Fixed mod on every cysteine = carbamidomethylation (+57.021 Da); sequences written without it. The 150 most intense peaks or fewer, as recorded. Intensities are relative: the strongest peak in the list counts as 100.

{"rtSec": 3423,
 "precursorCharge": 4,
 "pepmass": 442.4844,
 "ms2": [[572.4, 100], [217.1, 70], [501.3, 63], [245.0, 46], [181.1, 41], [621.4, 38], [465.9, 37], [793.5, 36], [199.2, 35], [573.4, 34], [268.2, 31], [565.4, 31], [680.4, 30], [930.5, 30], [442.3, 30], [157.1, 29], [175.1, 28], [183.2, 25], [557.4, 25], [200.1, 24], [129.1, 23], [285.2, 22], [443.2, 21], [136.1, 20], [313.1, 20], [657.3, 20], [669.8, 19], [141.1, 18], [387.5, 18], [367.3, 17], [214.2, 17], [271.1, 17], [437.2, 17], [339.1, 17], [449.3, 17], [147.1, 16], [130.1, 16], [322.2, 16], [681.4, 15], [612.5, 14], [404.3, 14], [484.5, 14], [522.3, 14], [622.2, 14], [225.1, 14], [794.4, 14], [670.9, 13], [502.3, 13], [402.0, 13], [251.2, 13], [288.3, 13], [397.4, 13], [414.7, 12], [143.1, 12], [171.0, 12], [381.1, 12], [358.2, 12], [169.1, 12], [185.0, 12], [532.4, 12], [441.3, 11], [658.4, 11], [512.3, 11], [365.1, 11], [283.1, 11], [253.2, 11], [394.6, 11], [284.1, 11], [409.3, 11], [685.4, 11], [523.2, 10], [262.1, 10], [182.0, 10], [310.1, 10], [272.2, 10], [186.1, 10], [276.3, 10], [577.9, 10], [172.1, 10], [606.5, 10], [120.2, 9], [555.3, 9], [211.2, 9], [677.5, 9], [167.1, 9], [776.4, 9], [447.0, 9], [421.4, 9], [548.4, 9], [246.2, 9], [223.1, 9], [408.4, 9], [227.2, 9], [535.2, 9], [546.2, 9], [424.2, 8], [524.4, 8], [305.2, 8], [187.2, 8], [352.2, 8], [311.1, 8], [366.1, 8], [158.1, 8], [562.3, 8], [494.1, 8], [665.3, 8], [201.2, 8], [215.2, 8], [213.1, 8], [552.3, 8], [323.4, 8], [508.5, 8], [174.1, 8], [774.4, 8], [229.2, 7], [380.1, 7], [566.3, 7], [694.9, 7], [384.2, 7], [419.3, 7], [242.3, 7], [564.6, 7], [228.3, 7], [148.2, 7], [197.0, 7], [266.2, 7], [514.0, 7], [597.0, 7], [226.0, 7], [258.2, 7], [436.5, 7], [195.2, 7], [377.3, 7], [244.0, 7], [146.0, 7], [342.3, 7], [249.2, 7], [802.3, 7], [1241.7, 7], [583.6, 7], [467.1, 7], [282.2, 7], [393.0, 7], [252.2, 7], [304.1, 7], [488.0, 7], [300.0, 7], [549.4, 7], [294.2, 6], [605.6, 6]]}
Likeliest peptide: DELAPPTLHLDFRDK (99%)
Theoretical neutral mass: 1765.8999 Da; Error: +4.9 ppm; Explained intensity: 23%; From protein: Titin (TTN, Q8WZ42); Organism: Homo sapiens; Neutral mass: 1765.908 Da; Stretches of unproven order: D1-E2, P6-T7, F12-R13
Assignments: 217.1: a(2), 245.0: b(2), 621.4: y(10)(2+), 465.9: y(7)(2+), 793.5: y(6), 565.4: y(4), 680.4: y(5), 930.5: y(7), 129.1: y(1)-H2O, 669.8: y(11)(2+), 147.1: y(1), 681.4: y(5) M+1, 522.3: y(8)(2+), 794.4: y(6) M+1, 358.2: b(3), 262.1: y(2), 120.2: imm. F, 548.4: y(4)-NH3, 566.3: y(4) M+1, 419.3: b(8)(2+), 1241.7: y(10), 488.0: b(9)(2+)

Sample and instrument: The biological source of the sample is Homo sapiens. Digested with trypsin. MS2 spectra: HCD, acquired on Orbitrap Fusion. MS2 resolution: low (0.5 m/z tolerance).